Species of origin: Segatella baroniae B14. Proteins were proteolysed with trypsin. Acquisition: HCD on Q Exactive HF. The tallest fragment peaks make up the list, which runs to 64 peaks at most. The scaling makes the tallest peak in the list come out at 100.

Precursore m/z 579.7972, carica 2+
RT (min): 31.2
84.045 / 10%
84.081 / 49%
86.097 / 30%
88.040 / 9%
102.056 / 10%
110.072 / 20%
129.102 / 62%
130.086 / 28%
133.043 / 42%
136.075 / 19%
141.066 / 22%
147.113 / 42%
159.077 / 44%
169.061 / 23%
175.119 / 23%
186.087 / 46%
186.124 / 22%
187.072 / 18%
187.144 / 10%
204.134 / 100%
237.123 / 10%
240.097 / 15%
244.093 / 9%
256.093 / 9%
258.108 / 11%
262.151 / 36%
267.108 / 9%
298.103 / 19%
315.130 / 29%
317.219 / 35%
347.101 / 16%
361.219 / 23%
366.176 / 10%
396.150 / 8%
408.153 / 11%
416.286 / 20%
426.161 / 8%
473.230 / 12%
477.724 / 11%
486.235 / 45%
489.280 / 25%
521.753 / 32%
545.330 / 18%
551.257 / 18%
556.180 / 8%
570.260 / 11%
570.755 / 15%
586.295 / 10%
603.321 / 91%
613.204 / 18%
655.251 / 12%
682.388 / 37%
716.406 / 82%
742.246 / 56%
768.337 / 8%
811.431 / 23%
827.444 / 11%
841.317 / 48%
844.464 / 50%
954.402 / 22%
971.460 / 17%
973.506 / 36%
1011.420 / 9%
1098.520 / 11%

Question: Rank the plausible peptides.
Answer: ANEQLNQVSR
Certainty: 99%

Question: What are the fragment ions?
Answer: y5 at 603.321; y6 at 716.406; y7 at 844.464; b2 at 186.087; y8 at 973.506; y2 at 262.151; L/I immonium at 86.097; b3 at 315.130; y4 at 489.280; b2-NH3 at 169.061; y3 at 361.219; y1 at 175.119; b3-NH3 at 298.103; y7-NH3 at 827.444; E-H2O immonium at 84.045; y5-NH3 at 586.295; E immonium at 102.056; b4-NH3 at 426.161

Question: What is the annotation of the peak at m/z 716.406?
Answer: mz=716.406; ion=y6; description=the last 6 residues (LNQVSR), charge 1+

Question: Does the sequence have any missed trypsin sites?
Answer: It has none.